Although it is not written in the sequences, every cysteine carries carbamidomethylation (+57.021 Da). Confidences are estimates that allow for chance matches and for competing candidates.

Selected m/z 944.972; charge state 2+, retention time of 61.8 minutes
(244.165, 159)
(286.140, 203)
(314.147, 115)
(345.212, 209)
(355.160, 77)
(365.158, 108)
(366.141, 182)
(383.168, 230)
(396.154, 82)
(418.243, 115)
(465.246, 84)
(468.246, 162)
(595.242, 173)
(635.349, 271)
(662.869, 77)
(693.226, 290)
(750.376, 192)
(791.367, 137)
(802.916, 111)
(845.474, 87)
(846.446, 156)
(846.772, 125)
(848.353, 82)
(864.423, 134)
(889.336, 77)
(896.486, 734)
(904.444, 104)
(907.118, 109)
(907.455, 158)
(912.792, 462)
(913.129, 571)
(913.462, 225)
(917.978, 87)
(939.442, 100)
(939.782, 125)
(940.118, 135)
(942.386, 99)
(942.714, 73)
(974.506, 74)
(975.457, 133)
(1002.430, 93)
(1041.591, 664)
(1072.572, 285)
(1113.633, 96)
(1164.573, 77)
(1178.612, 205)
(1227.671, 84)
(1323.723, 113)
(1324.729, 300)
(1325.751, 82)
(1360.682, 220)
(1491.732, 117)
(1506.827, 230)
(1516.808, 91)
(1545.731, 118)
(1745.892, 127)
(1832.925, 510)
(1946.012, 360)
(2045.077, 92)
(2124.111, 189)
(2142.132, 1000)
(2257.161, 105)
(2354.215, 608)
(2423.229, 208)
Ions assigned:
mz,ion
244.17,y2
286.14,b3
345.21,y3
468.25,b5-H3PO4
750.38,b8-H3PO4
845.47,y9
848.35,b8
1041.59,y11
1323.72,y14
Interpretation: DAVIS[Phospho]PNAPVSSAAALTPK
Probability: 90%
Modifications: phosphorylation on S5
Elemental formula: C79H134N21O30P
Share of listed intensity explained: 15%
Bonds covered: 6 of 18
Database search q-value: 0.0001
Precursor neutral mass: 1887.929 Da
Residues whose order the peaks leave open: D1-V3, I4-S5, P6-A8, P9-V10, S11-L16, P18-K19

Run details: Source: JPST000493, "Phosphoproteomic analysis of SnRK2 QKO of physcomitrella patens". The study looks for phosphoproteins that act downstream of SnRK2 protein kinases in abscisic acid (ABA) signalling in the moss Physcomitrella patens. Phosphoproteomes of a SnRK2 quadruple knockout mutant were measured by label-free LC-MS/MS, presumably alongside wild type. Phosphopeptide analysis by LC-MS/MS on a TripleTOF 5600; identification with Mascot and label-free quantification with Skyline. Sample details: organism: Physcomitrella patens. The sample was digested using trypsin. Mass spectrometer: TripleTOF 5600.